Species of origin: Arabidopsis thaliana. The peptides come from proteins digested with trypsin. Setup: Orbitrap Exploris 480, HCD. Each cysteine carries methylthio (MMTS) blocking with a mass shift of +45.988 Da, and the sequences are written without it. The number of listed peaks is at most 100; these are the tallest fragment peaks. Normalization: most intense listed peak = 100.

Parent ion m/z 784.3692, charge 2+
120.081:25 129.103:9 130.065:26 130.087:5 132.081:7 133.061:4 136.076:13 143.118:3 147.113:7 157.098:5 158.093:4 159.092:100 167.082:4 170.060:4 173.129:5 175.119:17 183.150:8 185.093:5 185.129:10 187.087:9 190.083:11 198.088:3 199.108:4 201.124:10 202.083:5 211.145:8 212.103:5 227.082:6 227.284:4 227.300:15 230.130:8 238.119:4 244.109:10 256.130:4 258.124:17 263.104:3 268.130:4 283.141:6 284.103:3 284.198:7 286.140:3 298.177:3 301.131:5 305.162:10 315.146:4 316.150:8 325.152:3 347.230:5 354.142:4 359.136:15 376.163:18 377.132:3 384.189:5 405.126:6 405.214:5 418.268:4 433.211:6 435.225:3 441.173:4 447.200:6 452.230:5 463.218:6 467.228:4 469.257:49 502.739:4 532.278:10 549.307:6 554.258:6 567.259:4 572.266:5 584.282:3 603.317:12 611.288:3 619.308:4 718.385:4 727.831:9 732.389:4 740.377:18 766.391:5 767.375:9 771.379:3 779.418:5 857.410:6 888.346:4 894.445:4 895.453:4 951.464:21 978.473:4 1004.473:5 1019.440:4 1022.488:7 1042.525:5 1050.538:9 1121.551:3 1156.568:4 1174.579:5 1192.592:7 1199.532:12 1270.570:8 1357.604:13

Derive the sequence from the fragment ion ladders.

The precursor appears at m/z 784.3692 with charge 2+; its neutral mass is 1566.724 Da.

Starting from water plus a proton (19.018), the y series reads from the C-terminus:
y1 147.113: +128.095 = K
y3 347.230: +200.117 = a mass that would fit L/I + S, or T + V
y4 418.268: +71.038 = A
y5 549.307: +131.039 = M
y7 779.418: +230.111 = a mass that would fit M + V
y8 894.445: +115.027 = D
y9 951.464: +57.019 = G
y10 1050.538: +99.074 = V
y11 1199.532: +148.994 = C(+45.99)
y12 1270.570: +71.038 = A
y13 1357.604: +87.034 = S
From the last y ion up to MH+: 210.13 = a mass that would fit L/I + P

Series: b; read from: N-terminus; start: a proton (1.007):
b2 211.145: +210.138 = a mass that would fit L/I + P
b3 298.177: +87.032 = S
b(n) 1019.440: +721.263 = unidentified residues

Putting the steps together: {210.138}SACVGD{230.111}MA{200.117}K. This is not a full sequence.

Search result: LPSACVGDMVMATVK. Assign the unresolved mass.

The gap of 210.138 is LP, calculated 210.137.
The gap of 230.111 is MV, calculated 230.109.
The gap of 200.117 is TV, calculated 200.116.
The whole peptide comes to 1566.728 Da, against 1566.724 measured.

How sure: near certain, 99%
Fragment ions:
m/z 951.464: y9
m/z 1357.604: y13
m/z 1199.532: y11
m/z 532.278: y5-NH3
m/z 1050.538: y10
m/z 129.103: y1-H2O
m/z 727.831: y14^2+
m/z 1270.570: y12
m/z 211.145: b2
m/z 183.150: a2
m/z 147.113: y1
m/z 549.307: y5
m/z 130.087: y1-NH3
m/z 779.418: y7
m/z 347.230: y3
m/z 1019.440: b10
m/z 467.228: y9-H2O^2+
m/z 418.268: y4
m/z 894.445: y8
m/z 298.177: b3